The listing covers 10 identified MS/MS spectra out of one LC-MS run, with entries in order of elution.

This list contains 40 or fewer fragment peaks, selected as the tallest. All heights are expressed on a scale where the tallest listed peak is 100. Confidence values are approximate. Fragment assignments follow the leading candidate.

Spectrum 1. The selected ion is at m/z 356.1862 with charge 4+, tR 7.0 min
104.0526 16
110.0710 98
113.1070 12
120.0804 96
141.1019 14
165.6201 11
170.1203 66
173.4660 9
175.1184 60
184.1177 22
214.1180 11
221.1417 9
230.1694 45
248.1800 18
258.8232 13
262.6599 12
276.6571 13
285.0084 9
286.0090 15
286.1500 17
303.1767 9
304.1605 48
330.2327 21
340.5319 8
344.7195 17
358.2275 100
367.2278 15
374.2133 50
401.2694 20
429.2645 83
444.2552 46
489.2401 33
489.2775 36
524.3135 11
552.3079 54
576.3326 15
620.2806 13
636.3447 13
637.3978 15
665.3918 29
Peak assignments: 110.07 is imm H | 175.12 is y1 | 552.31 is b3 | 374.21 is y3 | 230.17 is tag ion | 489.24 is y4 | 665.39 is b4 | 184.12 is b1^2 | 286.15 is y2-NH3 | 104.05 is imm M | 637.40 is a4 | 367.23 is b1 | 620.28 is y5 | 276.66 is b3^2 | 524.31 is a3 | 303.18 is y2
Best candidate: [TMT6plex]-HGQLHMN[Deamidated]AQR
Confidence: confident, 99%
Competing matches: none
Matched intensity: 41% | Precursor neutral mass: 1420.716 Da

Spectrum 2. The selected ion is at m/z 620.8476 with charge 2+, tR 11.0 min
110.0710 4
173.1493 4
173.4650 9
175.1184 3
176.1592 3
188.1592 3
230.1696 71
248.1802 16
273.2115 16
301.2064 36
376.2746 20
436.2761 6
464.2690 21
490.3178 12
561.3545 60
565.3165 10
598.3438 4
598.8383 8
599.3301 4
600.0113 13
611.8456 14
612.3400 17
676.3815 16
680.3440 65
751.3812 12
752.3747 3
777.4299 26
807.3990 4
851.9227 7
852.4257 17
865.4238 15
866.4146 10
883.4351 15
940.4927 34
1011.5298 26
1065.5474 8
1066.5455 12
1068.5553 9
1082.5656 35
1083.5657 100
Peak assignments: 230.17 is tag ion | 680.34 is b4 | 561.35 is y3 | 301.21 is b1 | 940.49 is y6 | 777.43 is y5 | 464.27 is b2 | 376.27 is y1 | 612.34 is precursor-NH3^2 | 676.38 is y4 | 273.21 is a1 | 865.42 is b6 | 611.85 is precursor-H2O^2 | 751.38 is b5 | 490.32 is y2 | 565.32 is b3 | 436.28 is a2
Best candidate: [TMT6plex]-AYTDANK[TMT6plex]
Confidence: confident, 99%
Competing matches: none
Matched intensity: 59% | Precursor neutral mass: 1239.681 Da

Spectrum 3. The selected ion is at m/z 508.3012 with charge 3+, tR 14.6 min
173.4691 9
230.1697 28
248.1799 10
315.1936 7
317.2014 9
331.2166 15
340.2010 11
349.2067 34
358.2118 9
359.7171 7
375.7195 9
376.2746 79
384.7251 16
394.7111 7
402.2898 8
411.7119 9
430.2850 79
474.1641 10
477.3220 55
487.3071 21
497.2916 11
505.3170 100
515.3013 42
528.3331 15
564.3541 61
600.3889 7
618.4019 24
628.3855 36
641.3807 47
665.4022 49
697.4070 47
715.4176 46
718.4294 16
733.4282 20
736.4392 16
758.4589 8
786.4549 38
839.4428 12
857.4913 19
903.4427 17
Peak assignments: 376.27 is y1 | 564.35 is y3 | 477.32 is y2 | 665.40 is y4 | 697.41 is b5-H2O | 715.42 is b5 | 515.30 is b3 | 786.45 is b6 | 628.39 is b4 | 230.17 is tag ion | 487.31 is a3 | 857.49 is b7 | 736.44 is y5 | 718.43 is y5-H2O | 497.29 is b3-H2O | 317.20 is b1 | 758.46 is a6 | 359.72 is y5-H2O^2 | 600.39 is a4
Best candidate: [TMT6plex]-SPTLSAATSTK[TMT6plex] with an M+1 precursor
Confidence: confident, 99%
Competing matches: none
Matched intensity: 56% | Precursor neutral mass: 1521.882 Da (M+1 peak)

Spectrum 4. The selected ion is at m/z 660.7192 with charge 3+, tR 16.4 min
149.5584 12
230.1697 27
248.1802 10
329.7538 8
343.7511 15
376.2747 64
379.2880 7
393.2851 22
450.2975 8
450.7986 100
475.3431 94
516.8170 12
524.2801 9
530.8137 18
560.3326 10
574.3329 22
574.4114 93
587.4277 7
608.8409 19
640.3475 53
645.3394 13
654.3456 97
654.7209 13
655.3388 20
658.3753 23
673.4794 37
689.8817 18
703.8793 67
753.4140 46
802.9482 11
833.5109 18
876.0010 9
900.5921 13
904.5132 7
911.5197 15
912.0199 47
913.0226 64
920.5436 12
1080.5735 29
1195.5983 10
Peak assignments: 450.80 is b4^2 | 654.35 is b7^2 | 475.34 is y2 | 574.41 is y3 | 703.88 is b8^2 | 376.27 is y1 | 753.41 is b9^2 | 673.48 is y4 | 1080.57 is y7 | 230.17 is tag ion | 393.29 is b3^2 | 574.33 is b6^2 | 833.51 is y5 | 530.81 is b5^2 | 343.75 is b2^2 | 654.72 is precursor-H2O^3 | 900.59 is b4 | 645.34 is b7-H2O^2 | 920.54 is y6 | 802.95 is b10^2 | 1195.60 is y8 | 587.43 is b1
Best candidate: [TMT6plex]-K[TMT6plex]VVN[Deamidated]C[Carbamidomethyl]SC[Carbamidomethyl]VVVK[TMT6plex]
Confidence: fairly confident, 90%
Competing matches: none
Matched intensity: 70% | Precursor neutral mass: 1979.136 Da

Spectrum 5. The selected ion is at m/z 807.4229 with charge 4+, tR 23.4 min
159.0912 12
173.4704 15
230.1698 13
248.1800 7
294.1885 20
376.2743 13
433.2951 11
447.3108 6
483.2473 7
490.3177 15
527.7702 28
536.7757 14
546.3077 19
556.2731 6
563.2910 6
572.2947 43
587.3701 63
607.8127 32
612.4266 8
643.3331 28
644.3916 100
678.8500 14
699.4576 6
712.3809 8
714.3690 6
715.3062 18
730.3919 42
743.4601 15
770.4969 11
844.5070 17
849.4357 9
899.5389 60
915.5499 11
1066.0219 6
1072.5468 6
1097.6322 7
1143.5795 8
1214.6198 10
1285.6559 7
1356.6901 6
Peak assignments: 644.39 is y5 | 587.37 is y4 | 730.39 is b6 | 294.19 is y4^2 | 546.31 is b4 | 844.51 is y7 | 743.46 is y6 | 490.32 is y3 | 376.27 is y1 | 230.17 is tag ion | 159.09 is imm W | 915.55 is y8 | 433.30 is y2 | 1214.62 is b12 | 712.38 is b6-H2O | 1143.58 is b11 | 1285.66 is b13 | 1356.69 is b14 | 1072.55 is b10
Best candidate: [TMT6plex]-GTASPSPSSAAAAAAAQANQGGAWATVGPGGK[TMT6plex] with an M+1 precursor
Confidence: fairly confident, 90%
Competing matches: none
Matched intensity: 54% | Precursor neutral mass: 3225.662 Da (M+1 peak)

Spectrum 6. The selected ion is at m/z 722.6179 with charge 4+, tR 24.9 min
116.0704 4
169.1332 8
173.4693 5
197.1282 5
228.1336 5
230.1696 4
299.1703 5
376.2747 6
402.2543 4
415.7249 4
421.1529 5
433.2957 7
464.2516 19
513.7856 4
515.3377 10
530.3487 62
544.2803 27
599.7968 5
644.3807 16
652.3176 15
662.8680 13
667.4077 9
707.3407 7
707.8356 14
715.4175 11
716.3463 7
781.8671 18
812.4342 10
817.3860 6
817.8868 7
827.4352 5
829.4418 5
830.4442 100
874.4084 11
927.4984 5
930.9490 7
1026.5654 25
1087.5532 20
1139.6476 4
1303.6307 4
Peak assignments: 830.44 is b6 | 530.35 is y3 | 544.28 is y7^2 | 1026.57 is b8 | 1087.55 is y7 | 781.87 is y11^2 | 644.38 is b4 | 652.32 is y9^2 | 707.84 is y10-NH3^2 | 874.41 is y13^2 | 715.42 is b5 | 812.43 is b6-H2O | 515.34 is b3 | 667.41 is y4 | 169.13 is PV-CO internal | 707.34 is y10-H2O^2 | 716.35 is y10^2 | 817.89 is y12^2 13C | 433.30 is y2 | 930.95 is y14^2 | 817.39 is y12^2 | 376.27 is y1 | 827.44 is y5 | 228.13 is LN internal | 299.17 is LNA internal | 197.13 is PV internal | 927.50 is b7 | 599.80 is y8-H2O^2 | 421.15 is PYC[Carbamidomethyl] internal | 1303.63 is y9 | 230.17 is tag ion | 1139.65 is b9 | 402.25 is b2
Best candidate: [TMT6plex]-ATIEADPVLNAMQSEPYC[Carbamidomethyl]HPGK[TMT6plex] with an M+1 precursor
Confidence: confident, 99%
Competing matches: none
Matched intensity: 89% | Precursor neutral mass: 2886.442 Da (M+1 peak)

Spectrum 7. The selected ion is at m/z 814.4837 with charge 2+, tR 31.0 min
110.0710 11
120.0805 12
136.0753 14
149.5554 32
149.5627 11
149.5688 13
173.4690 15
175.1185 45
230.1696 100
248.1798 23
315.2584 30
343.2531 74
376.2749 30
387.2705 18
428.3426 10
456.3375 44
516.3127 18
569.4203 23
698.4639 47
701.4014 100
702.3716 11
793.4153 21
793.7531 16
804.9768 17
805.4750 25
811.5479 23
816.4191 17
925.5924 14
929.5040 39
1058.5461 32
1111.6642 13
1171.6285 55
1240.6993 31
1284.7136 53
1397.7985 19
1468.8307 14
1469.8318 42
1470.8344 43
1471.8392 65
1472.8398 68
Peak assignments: 230.17 is tag ion | 343.25 is b1 | 1171.63 is y10 | 1284.71 is y11 | 698.46 is b4 | 175.12 is y1 | 456.34 is b2 | 929.50 is y8 | 1058.55 is y9 | 1240.70 is b9 | 315.26 is a1 | 805.48 is precursor-NH3^2 | 569.42 is b3 | 811.55 is b5 | 387.27 is y3 | 516.31 is y4 | 804.98 is precursor-H2O^2 | 816.42 is y7 | 925.59 is b6 | 1111.66 is b8 | 702.37 is y6 | 428.34 is a2
Best candidate: [TMT6plex]-LILELNGEEIVR with an M+1 precursor
Confidence: confident, 99%
Competing matches: none
Matched intensity: 57% | Precursor neutral mass: 1626.953 Da (M+1 peak)

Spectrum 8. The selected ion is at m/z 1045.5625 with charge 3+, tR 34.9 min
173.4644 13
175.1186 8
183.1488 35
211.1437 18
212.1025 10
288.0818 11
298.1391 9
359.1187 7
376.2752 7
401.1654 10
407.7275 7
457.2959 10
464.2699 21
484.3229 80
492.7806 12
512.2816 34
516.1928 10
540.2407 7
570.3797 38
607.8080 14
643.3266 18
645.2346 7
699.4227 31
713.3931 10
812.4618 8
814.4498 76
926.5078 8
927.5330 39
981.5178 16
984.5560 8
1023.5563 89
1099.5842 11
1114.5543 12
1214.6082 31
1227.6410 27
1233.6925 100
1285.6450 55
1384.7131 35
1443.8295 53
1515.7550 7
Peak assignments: 1233.69 is y11 | 1023.56 is y9 | 484.32 is y4 | 814.45 is b5 | 1285.65 is b10 | 1443.83 is y13 | 927.53 is b6 | 570.38 is b3 | 183.15 is PI-CO internal | 1384.71 is b11 | 512.28 is y9^2 | 699.42 is b4 | 1214.61 is b9 | 211.14 is PI internal | 1099.58 is b8 | 288.08 is GDD internal | 457.30 is b2 | 401.17 is DLGD internal | 713.39 is y6 | 212.10 is PN internal | 926.51 is y8 | 812.46 is y7 | 175.12 is y1 | 984.56 is b7 | 540.24 is PNVND internal | 359.12 is GDDA internal
Best candidate: [TMT6plex]-NLIEDLGDDAVM[Oxidation]GTPIPIPNVNDPVLR with an M+2 precursor
Confidence: fairly confident, 90%
Competing matches: none
Matched intensity: 82% | Precursor neutral mass: 3133.666 Da (M+2 peak)

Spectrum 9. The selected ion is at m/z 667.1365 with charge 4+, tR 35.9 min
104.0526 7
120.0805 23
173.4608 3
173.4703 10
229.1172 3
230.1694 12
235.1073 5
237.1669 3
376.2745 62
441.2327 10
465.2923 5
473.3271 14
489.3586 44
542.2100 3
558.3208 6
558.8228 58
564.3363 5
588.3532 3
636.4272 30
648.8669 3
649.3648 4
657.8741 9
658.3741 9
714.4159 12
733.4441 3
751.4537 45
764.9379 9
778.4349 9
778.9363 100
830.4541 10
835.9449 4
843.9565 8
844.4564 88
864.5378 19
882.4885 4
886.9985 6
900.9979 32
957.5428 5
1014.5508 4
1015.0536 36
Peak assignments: 778.94 is b10^2 | 844.46 is b11^2 | 376.27 is y1 | 558.82 is b6^2 | 751.45 is y4 | 489.36 is y2 | 1015.05 is b14^2 | 901.00 is b12^2 | 636.43 is y3 | 120.08 is imm F | 864.54 is y5 | 714.42 is b9^2 | 230.17 is tag ion | 441.23 is PTLE internal | 658.37 is GNEK[TMT6plex] internal | 657.87 is b8^2 | 104.05 is imm M | 957.54 is b13^2 | 649.36 is b8-NH3^2 | 835.94 is b11-NH3^2 | 733.44 is y4-H2O | 648.87 is b8-H2O^2 | 229.12 is LD internal
Best candidate: [TMT6plex]-QTGNEK[TMT6plex]PTLEMLLDFLK[TMT6plex] with an M+1 precursor
Confidence: confident, 99%
Competing matches: none
Matched intensity: 85% | Precursor neutral mass: 2664.517 Da (M+1 peak)

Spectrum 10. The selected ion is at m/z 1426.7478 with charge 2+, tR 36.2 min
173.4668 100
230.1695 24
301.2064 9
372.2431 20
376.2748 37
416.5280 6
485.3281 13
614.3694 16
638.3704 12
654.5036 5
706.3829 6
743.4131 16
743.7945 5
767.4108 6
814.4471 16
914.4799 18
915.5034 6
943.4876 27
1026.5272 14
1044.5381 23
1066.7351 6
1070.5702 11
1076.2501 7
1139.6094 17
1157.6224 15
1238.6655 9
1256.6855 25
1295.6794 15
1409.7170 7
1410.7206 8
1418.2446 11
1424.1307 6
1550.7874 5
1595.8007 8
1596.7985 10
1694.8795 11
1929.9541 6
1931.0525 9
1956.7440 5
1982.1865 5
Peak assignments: 376.27 is y1 | 943.49 is b7 | 1256.69 is b10 | 230.17 is tag ion | 1044.54 is b8 | 372.24 is b2 | 914.48 is y5 | 1139.61 is b9-H2O | 743.41 is b5 | 614.37 is b4 | 814.45 is b6 | 1157.62 is b9 | 1295.68 is y10 | 1026.53 is b8-H2O | 485.33 is b3 | 638.37 is y3 | 1070.57 is y7 | 1694.88 is y13 | 1596.80 is b13-NH3 | 301.21 is b1 | 1238.67 is y9 | 1595.80 is y12 | 1410.72 is y11 13C | 1409.72 is y11 | 767.41 is y4
Best candidate: [TMT6plex]-AAIEEAETIVWNGPAGVFEFDK[TMT6plex] with an M+1 precursor
Confidence: confident, 99%
Competing matches: none
Matched intensity: 67% | Precursor neutral mass: 2851.481 Da (M+1 peak)

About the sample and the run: Material from Thermochaetoides thermophila was analysed. Conditions of this sample: strain: CGMCC 3.17990; material: mycelium; medium: CCM medium; time: 3 days growth; temperature: 30, 50 and 55 °C mixed in one TMT set; fraction: 16. Digestion protease: trypsin. The instrument in this experiment was Q Exactive Plus; ions were fragmented by HCD.